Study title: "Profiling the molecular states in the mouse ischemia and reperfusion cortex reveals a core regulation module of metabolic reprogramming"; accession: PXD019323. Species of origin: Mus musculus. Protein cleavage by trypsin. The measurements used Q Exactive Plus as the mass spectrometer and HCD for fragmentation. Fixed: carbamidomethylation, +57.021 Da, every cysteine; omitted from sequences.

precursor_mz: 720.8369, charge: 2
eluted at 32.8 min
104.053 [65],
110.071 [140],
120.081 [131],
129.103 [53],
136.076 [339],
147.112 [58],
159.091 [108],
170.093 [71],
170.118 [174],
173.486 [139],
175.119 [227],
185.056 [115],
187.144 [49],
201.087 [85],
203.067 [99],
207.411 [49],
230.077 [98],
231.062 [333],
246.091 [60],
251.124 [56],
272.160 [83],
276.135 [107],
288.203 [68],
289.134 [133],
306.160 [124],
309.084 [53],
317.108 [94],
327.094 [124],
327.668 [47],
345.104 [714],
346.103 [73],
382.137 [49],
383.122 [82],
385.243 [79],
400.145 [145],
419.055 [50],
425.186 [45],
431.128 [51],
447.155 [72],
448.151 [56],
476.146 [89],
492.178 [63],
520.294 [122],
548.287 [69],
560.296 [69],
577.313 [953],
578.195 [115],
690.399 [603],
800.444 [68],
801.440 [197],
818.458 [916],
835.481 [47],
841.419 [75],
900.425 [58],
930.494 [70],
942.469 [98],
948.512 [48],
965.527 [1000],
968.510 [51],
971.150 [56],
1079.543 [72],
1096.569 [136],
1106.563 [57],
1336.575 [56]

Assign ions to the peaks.
104.053: M immonium
120.081: F immonium
175.119: y1
203.067: a2
230.077: internal-DN
231.062: b2
246.091: internal-NM
272.160: internal-GK[hydroxyisobutyryl]
276.135: internal-FQ
289.134: y2-NH3
306.160: y2
317.108: a3
327.094: b3-H2O
345.104: b3
385.243: internal-IGK[hydroxyisobutyryl]
448.151: a4
476.146: b4
520.294: y3
577.313: y4
690.399: y5
818.458: y6
965.527: y7
1079.543: y8-NH3
1096.569: y8

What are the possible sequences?
DDNMFQIGK[hydroxyisobutyryl]MR
Assignment confidence: fairly high

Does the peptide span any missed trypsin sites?
There are none.

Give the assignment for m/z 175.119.
At m/z 175.119: y1, corresponding to the last residue (R), charge 1+.

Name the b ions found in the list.
b2, b3 and b4.